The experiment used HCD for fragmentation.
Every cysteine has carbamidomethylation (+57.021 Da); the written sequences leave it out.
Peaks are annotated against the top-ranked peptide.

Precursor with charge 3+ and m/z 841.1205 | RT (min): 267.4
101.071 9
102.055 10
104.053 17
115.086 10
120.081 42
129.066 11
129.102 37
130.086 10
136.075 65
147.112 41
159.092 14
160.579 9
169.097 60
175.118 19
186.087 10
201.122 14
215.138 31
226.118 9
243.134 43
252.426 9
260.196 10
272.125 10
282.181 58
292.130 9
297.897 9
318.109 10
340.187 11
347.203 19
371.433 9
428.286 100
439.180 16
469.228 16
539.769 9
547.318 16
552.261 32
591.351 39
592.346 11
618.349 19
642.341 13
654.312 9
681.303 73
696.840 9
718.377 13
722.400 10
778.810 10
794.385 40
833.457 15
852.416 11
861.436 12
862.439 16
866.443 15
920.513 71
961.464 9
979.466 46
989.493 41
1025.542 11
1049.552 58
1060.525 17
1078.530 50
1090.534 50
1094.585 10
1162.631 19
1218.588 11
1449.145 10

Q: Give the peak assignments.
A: 428.286 y4, 681.303 b6, 920.513 y8, 136.075 Imm-Y, 169.097 PA internal, 282.181 PAL internal, 1049.552 y9, 1078.530 b10, 979.466 b9, 243.134 EL internal, 147.112 y1, 794.385 b7, 591.351 y5, 129.102 y1-H2O, 552.261 b5, 215.138 EL-CO internal, 1162.631 y10, 1060.525 b10-H2O, 439.180 b4, 469.228 PELE internal, 833.457 y7, 340.187 PEL internal, 260.196 y2, 130.086 y1-NH3, 186.087 GQ internal, 722.400 y13++, 102.055 Imm-E, 292.130 b3-H2O, 961.464 b9-H2O, 101.071 Imm-Q

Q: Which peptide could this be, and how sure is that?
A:
1) PDPELEIGQVPALLESELYPALK | confident

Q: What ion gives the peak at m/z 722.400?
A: Peak at m/z 722.400, assigned y13++: the last 13 residues (PALLESELYPALK), charge 2+.

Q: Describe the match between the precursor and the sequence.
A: Error +1.3 ppm vs. calculated m/z 841.1194.

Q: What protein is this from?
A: Spermatogenesis-associated protein 32 (SPATA32, Q96LK8), residues 60 to 82.

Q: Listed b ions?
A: b4, b5, b6, b7, b9 and b10.